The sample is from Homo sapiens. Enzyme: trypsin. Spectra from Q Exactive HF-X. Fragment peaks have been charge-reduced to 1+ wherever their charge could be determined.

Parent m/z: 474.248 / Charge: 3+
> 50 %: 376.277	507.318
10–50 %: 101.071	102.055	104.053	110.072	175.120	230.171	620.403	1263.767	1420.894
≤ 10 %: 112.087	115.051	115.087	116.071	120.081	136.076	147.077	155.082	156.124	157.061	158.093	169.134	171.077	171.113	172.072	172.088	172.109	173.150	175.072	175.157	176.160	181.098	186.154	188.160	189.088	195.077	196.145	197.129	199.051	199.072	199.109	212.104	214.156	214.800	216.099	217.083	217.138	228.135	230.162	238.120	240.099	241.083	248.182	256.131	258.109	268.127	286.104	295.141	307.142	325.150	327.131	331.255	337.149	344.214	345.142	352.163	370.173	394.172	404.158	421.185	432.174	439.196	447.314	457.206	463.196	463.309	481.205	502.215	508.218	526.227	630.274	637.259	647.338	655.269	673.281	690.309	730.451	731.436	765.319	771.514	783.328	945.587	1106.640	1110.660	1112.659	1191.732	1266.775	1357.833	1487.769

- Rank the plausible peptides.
  GGGPTSSEQIMK(tmt) (99%)

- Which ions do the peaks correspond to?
  101.071 (imm Q), 102.055 (imm E), 104.053 (imm M), 115.051 (b2), 147.077 (int SS-CO), 155.082 (int GP), 157.061 (int SS-H2O), 171.077 (int TS-H2O), 171.113 (int PT-CO), 172.072 (b3), 175.072 (int SS), 181.098 (int PT-H2O), 189.088 (int TS), 199.072 (int SE-H2O), 199.109 (int PT), 212.104 (int GGP), 217.083 (int SE), 230.171 (tag ion), 238.120 (int GPT-H2O), 240.099 (int EQ-H2O), 256.131 (int GPT), 258.109 (int EQ), 327.131 (int SEQ-H2O), 345.142 (int SEQ), 352.163 (b5-H2O), 370.173 (b5), 376.277 (y1), 432.174 (int SSEQ), 439.196 (b6-H2O), 457.206 (b6), 502.215 (int PTSSE), 507.318 (y2), 526.227 (b7-H2O), 620.403 (y3), 630.274 (int PTSSEQ), 655.269 (b8-H2O), 673.281 (b8), 730.451 (y4-H2O), 731.436 (y4-NH3), 783.328 (b9-H2O)

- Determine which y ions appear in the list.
  y1, y2 and y3.

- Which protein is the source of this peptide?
  Apoptosis regulator BAX (BAX, Q07812), residues 10 to 21.

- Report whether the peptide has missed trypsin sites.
  None present.